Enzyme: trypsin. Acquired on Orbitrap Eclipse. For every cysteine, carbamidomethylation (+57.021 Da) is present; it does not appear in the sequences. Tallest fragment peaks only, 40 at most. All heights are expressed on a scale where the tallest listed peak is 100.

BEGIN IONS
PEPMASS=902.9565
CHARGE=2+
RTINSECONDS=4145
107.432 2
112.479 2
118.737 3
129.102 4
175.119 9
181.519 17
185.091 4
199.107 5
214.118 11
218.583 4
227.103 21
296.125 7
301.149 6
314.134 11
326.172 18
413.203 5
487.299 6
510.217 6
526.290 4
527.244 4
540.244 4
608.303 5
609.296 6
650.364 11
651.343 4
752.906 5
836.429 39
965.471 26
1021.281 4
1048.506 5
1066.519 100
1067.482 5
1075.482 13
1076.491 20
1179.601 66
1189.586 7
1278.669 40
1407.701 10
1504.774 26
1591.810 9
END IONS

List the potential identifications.
VNSPEVITEGEYGAALR
How sure: confident, 99%
Other possibilities: none in contention

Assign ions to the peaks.
175.119,y1
185.091,int(SP)
199.107,int(PE-CO)
214.118,b2
227.103,int(PE)
296.125,int(SPE-H2O)
301.149,b3
314.134,int(SPE)
326.172,int(PEV)
413.203,int(SPEV)
487.299,y5
510.217,b5-NH3
527.244,b5
608.303,b6-H2O
609.296,b6-NH3
650.364,y6
836.429,y8
965.471,y9
1048.506,y10-H2O
1066.519,y10
1179.601,y11
1278.669,y12
1407.701,y13
1504.774,y14
1591.810,y15